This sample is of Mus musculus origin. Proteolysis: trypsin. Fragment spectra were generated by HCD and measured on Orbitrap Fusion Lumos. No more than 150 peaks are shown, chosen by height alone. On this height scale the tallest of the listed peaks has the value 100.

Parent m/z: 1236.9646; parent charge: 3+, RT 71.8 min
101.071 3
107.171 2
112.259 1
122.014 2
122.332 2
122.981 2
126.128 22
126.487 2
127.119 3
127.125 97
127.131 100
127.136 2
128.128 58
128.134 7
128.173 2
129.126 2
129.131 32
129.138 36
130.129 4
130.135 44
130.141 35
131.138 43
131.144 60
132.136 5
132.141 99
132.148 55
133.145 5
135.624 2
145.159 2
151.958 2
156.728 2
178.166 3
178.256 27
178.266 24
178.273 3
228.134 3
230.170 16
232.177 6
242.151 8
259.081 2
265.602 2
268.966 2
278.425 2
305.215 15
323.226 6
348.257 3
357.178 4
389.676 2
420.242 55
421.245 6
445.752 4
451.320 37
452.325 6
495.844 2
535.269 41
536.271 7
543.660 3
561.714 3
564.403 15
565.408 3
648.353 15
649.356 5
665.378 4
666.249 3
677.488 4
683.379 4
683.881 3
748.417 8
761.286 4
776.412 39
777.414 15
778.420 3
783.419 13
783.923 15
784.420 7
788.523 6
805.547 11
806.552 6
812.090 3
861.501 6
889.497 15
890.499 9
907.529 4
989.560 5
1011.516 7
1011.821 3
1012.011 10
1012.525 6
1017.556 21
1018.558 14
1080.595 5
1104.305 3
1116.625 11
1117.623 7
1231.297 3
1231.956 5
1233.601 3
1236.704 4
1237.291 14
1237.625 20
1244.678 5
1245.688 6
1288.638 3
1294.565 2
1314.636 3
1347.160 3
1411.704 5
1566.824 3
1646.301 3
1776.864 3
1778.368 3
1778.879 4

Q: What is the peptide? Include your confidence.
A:
- [TMTpro]-N[Deamidated]DLQLQVQAEQDNLNDAEERC[Carbamidomethyl]DQLIK[TMTpro] - confident

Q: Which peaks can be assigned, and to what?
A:
127.131	tag reporter
132.141	tag reporter
127.125	tag reporter
131.144	tag reporter
128.128	tag reporter
420.242	b1
132.148	tag reporter
130.135	tag reporter
131.138	tag reporter
535.269	b2
776.412	b4
451.320	y1
129.138	tag reporter
130.141	tag reporter
129.131	tag reporter
126.128	tag reporter
1017.556	b6
783.923	y10^2 iso1
889.497	b5
564.403	y2
777.414	b4 iso1
305.215	intact tag
648.353	b3
1018.558	b6 iso1
783.419	y10^2
1116.625	b7
805.547	y4
1012.011	y14^2 iso1
890.499	b5 iso1
242.151	internal-LQ
748.417	a4
1117.623	b7 iso1
536.271	b2 iso1
128.134	tag reporter
784.420	y10^2 iso2
1011.516	y14^2
806.552	y4 iso1
861.501	a5
788.523	y4-NH3
421.245	b1 iso1
1245.688	b8 iso1
452.325	y1 iso1
649.356	b3 iso1
1244.678	b8
132.136	tag reporter
1080.595	y6
989.560	a6
133.145	tag reporter
677.488	y3
130.129	tag reporter
357.178	internal-DLQ
683.379	y8^2
565.408	y2 iso1
127.119	tag reporter
228.134	internal-QV
101.071	imm Q
778.420	b4 iso2
683.881	y8^2 iso1
129.126	tag reporter
127.136	tag reporter

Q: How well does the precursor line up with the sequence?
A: +4.4 ppm, based on a calculated m/z of 1236.9592.

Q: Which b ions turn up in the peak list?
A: b1, b2, b3, b4, b5, b6, b7 and b8.

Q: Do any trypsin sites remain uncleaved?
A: Yes; the enzyme missed 1, after R20.

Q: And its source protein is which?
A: Myosin-6 (Myh6, Q02566), residues 887 to 912.